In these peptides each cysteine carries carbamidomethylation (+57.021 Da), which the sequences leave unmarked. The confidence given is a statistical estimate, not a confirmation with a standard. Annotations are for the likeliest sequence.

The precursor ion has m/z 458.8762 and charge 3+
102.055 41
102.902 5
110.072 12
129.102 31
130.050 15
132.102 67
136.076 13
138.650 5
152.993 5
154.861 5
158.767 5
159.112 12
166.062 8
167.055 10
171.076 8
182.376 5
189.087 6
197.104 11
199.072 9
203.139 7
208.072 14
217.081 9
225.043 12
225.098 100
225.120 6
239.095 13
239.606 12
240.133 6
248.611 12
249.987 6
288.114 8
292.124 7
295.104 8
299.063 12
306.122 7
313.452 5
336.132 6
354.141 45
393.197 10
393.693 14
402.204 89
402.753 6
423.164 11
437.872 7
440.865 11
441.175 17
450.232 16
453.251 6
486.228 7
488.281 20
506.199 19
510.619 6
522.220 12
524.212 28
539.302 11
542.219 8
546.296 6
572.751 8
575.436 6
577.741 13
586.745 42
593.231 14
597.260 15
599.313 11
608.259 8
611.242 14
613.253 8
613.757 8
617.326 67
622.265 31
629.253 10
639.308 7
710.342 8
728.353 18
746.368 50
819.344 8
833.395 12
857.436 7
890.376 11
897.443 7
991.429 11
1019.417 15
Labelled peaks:
225.098,b2
617.326,y5
132.102,y1
746.368,y6
354.141,b3
586.745,b10++
102.055,Imm-E
622.265,b11++
524.212,b5-H2O
488.281,y4
728.353,y6-H2O
441.175,b4
611.242,b6-H2O
577.741,b10-H2O++
833.395,y7
110.072,Imm-H
522.220,b9++
197.104,a2
599.313,y5-H2O
423.164,b4-H2O
629.253,b6
199.072,int. ES-H2O
217.081,int. ES
542.219,b5
613.757,b11-H2O++ isotope
171.076,int. ST-H2O
613.253,b11-H2O++
486.228,int. EREA
306.122,b6-H2O++
203.139,y2
336.132,b3-H2O
189.087,int. ST
Top candidate: SHESTSEEREAL (99%)
Modified residues: none
Monoisotopic mass: 1373.6059 Da
Share of listed intensity explained: 56%
Backbone bonds with an ion: 10 of 11
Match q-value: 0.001
Protein match: TBC1 domain family member 16 (TBC1D16, Q8TBP0)
Order not shown by the fragments: S1-H2

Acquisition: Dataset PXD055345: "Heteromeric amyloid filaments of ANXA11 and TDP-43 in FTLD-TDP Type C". Organism(s): Homo sapiens. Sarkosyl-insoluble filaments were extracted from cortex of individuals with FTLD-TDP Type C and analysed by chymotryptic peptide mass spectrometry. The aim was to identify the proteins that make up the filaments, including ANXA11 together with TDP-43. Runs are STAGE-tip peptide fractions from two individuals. Sample conditions: material: prefrontal cortex, sarkosyl-insoluble filament extract; clinical group: FTLD-TDP type C; extract: sarkosyl-insoluble, chymotrypsin digest; fraction: 5. Digestion of the proteins employed chymotrypsin. MS instrument: Q Exactive Plus | fragmentation: HCD.